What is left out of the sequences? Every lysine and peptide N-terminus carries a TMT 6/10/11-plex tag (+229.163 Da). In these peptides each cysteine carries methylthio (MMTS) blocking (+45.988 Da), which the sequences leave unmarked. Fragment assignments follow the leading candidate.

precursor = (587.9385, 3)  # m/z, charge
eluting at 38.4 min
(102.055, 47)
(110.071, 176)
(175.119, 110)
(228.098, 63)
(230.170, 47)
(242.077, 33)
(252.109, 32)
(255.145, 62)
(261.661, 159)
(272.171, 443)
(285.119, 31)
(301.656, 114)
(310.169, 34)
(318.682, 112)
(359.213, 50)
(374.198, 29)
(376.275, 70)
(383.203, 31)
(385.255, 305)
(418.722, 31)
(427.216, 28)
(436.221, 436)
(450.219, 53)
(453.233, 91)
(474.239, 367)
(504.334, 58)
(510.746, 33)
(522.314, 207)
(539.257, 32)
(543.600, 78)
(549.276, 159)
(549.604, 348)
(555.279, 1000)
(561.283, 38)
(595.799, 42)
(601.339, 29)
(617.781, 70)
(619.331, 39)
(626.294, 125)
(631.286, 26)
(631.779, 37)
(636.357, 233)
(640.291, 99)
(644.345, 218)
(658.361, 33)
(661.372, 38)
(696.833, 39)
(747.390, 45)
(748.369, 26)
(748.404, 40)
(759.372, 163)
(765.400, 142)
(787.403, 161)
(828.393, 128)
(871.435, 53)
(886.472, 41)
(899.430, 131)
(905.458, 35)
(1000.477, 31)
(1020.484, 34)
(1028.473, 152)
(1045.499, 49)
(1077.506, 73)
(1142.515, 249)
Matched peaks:
  175.119 y1
  272.171 y2
  385.255 y3
  522.314 y4
  261.661 y4^2+
  636.357 y5
  318.682 y5^2+
  765.400 y6
  383.203 y6^2+
  418.722 y7^2+
  359.213 b1
  474.239 b2
  644.345 b4
  759.372 b5
  255.145 y2-NH3
  619.331 y5-NH3
  310.169 y5-NH3^2+
  747.390 y6-H2O
  748.369 y6-NH3
  374.198 y6-H2O^2+
  905.458 y8-H3PO4
  453.233 y8-H3PO4^2+
  1020.484 y9-H3PO4
  510.746 y9-H3PO4^2+
  1077.506 y10-H3PO4
  539.257 y10-H3PO4^2+
  595.799 y11-H3PO4^2+
  828.393 b6-H3PO4
  899.430 b7-H3PO4
  1028.473 b8-H3PO4
  1142.515 b9-H3PO4
  640.291 b10-H3PO4^2+
  696.833 b11-H3PO4^2+
  555.279 parent-H3PO4^3+
  252.109 internal NH
  102.055 Imm-E
  110.071 Imm-H
  230.170 tag ion
ID: EDLGDS[Phospho]AENHLPR (99%)
Molecular formula: C67[13C]4H114N20[15N]O29P
Calculated mass: 1760.7933 Da
Share of listed intensity explained: 70%
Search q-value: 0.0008
Protein's organism: Mus musculus
Peptide ends: one end was not made by the enzyme
Order not shown by the fragments: L3-G4

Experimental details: The sample was sourced from Mus musculus. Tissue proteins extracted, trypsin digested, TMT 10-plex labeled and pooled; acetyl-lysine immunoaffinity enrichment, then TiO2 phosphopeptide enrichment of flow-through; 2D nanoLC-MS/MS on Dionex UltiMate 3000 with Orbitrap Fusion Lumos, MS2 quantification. Sample conditions: strain: C57BL/6J; material: quadriceps muscle; extract: TiO2 phosphopeptide enrichment (acetyl-lysine flow-through); sex: female; mixed groups: young, aged, aged + Corylin, pooled reference. enzyme=trypsin. Source instrument: Orbitrap Fusion Lumos.